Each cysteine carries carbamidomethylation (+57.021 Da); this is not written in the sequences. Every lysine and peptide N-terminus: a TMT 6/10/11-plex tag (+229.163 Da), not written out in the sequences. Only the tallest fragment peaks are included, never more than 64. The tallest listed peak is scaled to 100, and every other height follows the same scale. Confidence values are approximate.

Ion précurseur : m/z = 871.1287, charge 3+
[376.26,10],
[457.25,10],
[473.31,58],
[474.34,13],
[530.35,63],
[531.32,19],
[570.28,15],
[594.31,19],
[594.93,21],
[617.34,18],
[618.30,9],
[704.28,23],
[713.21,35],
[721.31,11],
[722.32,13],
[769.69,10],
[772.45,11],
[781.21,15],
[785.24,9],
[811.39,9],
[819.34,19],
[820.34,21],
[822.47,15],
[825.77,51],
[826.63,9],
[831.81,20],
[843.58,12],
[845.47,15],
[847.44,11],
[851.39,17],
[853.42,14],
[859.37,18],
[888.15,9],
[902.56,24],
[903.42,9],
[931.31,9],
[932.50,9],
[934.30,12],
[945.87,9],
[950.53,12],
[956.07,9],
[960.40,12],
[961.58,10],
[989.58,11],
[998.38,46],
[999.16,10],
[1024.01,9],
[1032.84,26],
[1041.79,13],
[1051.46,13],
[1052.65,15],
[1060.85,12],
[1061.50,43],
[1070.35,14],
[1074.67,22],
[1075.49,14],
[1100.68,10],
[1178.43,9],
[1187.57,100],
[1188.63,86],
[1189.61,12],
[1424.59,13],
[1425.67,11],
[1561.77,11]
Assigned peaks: 376.26 -> y1 +K | 473.31 -> y2 +P | 530.35 -> y3 +G | 617.34 -> y4 +S | 819.34 -> y6 +DS | 950.53 -> y7 +M | 1051.46 -> y8 +T | 1424.59 -> y11 +PYL | 713.21 -> y11²⁺ | 769.69 -> y12²⁺ +L | 847.44 -> b6 | 960.40 -> b7 +I | 1074.67 -> b8 +N | 1187.57 -> b9 +L | 781.21 -> b12²⁺ +PYL | 998.38 -> b16²⁺ | 1041.79 -> b17²⁺ +S | 822.47 -> b13-H2O²⁺ | 888.15 -> b14-H2O²⁺ | 1061.50 -> b18-H2O²⁺ | 474.34 -> y2 isotope | 531.32 -> y3 isotope | 618.30 -> y4 isotope | 1075.49 -> b8 isotope | 1188.63 -> b9 isotope | 1425.67 -> y11 isotope
Hits:
1. SSVQTDINLPYLTMDSSGPK (secure)
PTMs: only the fixed ones | Chemical formula: C108[13C]8H189N25[15N]2O38S | Calculated monoisotopic mass: 2610.3617 Da | Precursor error: +1.0 ppm | Share of listed intensity explained: 56% | Bonds covered: 11 of 19 | Protein: Stress-70 protein, mitochondrial (HSPA9, P38646) | Position in protein: 321-340 | Species: Homo sapiens | Termini: one end was not made by the enzyme

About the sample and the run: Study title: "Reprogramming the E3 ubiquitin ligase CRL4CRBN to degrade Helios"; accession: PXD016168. Origin (species): Homo sapiens. Sample conditions: run type: fraction series; strain: Jurkat; material: cells; health: T-cell acute lymphoblastic leukemia cell line; time: 4 hours; tmt channels: vehicle (DMSO) x3, ALV1 1 µM, ALV2 1 µM; fraction: 5. Protease used: trypsin. Note that the data were acquired on Orbitrap Fusion Lumos with CID fragmentation. Low-resolution MS/MS; allow 0.5 m/z on fragment masses.